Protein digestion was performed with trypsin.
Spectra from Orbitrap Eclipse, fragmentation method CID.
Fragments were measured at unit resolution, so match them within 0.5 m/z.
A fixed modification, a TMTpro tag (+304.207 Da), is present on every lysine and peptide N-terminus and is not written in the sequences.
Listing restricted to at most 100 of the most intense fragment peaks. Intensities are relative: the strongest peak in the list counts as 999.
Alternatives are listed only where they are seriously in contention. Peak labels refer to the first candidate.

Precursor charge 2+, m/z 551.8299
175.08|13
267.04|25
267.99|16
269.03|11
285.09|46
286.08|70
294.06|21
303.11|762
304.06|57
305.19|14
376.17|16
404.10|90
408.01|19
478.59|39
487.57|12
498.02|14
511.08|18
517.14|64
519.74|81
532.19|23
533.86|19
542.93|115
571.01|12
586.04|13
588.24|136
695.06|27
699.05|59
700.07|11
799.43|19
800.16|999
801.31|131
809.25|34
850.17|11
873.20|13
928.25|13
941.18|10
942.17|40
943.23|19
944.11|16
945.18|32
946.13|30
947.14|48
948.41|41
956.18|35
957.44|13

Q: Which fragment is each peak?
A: y2 = 303.11, y6 = 699.05, b1 = 404.10, b2 = 517.14, b3 = 588.24, b5 = 800.16, y2-17 = 286.08, precursor-18^2 = 542.93, y6 iso1 = 700.07, b5 iso1 = 801.31

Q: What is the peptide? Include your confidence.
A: VIAPDQR
P(correct): 0.95